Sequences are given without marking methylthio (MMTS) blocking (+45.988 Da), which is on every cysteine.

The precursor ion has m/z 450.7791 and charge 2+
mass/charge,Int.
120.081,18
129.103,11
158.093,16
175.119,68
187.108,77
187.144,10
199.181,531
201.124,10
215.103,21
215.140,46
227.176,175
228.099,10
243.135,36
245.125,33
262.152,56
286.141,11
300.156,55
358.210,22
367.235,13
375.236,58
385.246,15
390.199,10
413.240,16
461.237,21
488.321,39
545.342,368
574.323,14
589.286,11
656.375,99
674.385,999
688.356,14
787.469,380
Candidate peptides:
#1 ILEGLLSR | almost certain
Modified residues: none; Chemical formula: C40H73N11O12; Precursor mass error: -0.4 ppm; Intensity explained: 93%; Cleavages seen: 7 of 7; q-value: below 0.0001; Measured neutral mass: 899.544 Da; Residues the ladder does not order: none
Identified fragments: y_1-NH3 = 158.093, y_1 = 175.119, a_2 = 199.181, int LS = 201.124, int LE-CO = 215.140, b_2 = 227.176, int LE = 243.135, y_2-NH3 = 245.125, y_2 = 262.152, int LEG = 300.156, y_3-NH3 = 358.210, y_3 = 375.236, a_4 = 385.246, b_4 = 413.240, y_4 = 488.321, y_5 = 545.342, y_6-H2O = 656.375, y_6 = 674.385, y_7 = 787.469

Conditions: Source organism: Arabidopsis thaliana. Experimental condition: strain: Col-0; material: seedlings, 7-day-old; extract: streptavidin pull-down of biotinylated proteins, on-bead trypsin digest. Protein digestion was performed with trypsin. The mass spectrometer used was Orbitrap Exploris 480, with HCD as the fragmentation method.